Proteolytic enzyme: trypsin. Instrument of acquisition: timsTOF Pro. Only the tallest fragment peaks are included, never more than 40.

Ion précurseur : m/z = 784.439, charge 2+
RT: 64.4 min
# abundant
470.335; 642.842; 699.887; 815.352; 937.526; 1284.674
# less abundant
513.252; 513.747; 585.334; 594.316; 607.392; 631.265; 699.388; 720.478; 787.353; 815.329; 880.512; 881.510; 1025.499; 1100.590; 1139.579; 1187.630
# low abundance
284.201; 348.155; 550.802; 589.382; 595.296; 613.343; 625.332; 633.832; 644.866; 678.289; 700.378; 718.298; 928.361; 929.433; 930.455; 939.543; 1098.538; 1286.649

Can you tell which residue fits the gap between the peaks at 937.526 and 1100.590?
Gap of 163.064 observed, consistent with residue mass 163.063 for tyrosine (Y).

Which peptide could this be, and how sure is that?
GLLPSYGC(+57.02)LHPLLK
Est. probability: 0.99

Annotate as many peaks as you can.
284.201 -> b3+; 348.155 -> internal PSY; 470.335 -> y4+; 550.802 -> y9++; 594.316 -> y10++; 607.392 -> y5+; 613.343 -> b6-H2O+; 633.832 -> y11-H2O++; 642.842 -> y11++; 678.289 -> internal PSYGC(+57.02)L; 699.388 -> y12++; 720.478 -> y6+; 880.512 -> y7+; 881.510 -> y7+ iso1; 937.526 -> y8+; 1098.538 -> b10+; 1100.590 -> y9+; 1187.630 -> y10+; 1284.674 -> y11+

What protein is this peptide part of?
phenylalanine--tRNA ligase (EDS130_LOCUS26912, A0A814YI03, Adineta ricciae), residues 229 to 242; the same sequence is also encoded elsewhere (other genes: 1).